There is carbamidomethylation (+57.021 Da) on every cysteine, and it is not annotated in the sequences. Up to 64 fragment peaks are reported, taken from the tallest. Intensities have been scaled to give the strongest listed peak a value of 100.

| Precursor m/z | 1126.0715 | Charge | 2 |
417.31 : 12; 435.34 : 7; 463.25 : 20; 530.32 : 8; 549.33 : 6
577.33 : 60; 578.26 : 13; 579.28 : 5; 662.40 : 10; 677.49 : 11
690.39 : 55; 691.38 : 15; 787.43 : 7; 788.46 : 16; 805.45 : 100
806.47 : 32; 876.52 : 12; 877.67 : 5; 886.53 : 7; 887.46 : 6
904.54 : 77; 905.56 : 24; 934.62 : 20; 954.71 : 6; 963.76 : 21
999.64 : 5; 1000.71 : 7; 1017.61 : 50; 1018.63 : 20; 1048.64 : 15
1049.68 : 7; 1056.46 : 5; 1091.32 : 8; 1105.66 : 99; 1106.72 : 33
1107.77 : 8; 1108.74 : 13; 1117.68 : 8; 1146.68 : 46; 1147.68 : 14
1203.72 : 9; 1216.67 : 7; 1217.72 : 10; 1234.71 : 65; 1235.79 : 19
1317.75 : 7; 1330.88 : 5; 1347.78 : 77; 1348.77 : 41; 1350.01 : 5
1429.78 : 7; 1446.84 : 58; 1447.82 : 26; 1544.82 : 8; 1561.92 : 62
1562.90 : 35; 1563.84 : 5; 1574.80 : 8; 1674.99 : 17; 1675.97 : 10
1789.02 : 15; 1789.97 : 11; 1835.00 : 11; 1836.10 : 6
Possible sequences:
- (ac)-ADVDLHKRAGELTQEELER | speculative
Neutral mass: 2250.128 Da
Peaks accounted for: {"417.31": "y3", "904.54": "y7", "1017.61": "y8", "1146.68": "y9", "1203.72": "y10", "1048.64": "b9", "1105.66": "b10", "1234.71": "b11", "1347.78": "b12", "1835.00": "b16", "886.53": "y7-H2O", "999.64": "y8-H2O", "1000.71": "y8-NH3", "1216.67": "b11-H2O", "1217.72": "b11-NH3", "1330.88": "b12-NH3", "905.56": "y7 iso1", "1018.63": "y8 iso1", "1049.68": "b9 iso1", "1106.72": "b10 iso1", "1147.68": "y9 iso1", "1235.79": "b11 iso1", "1348.77": "b12 iso1", "1836.10": "b16 iso1"}

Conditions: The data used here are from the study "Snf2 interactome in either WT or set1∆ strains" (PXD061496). This one is from Saccharomyces cerevisiae. Experimental condition: material: Snf2-GFP affinity purification; extract: GFP nanobody pull-down, in-gel trypsin digest. Digestion of the proteins employed trypsin. Measurements were performed with Orbitrap Fusion as the instrument. Fragment tolerance: 0.5 m/z.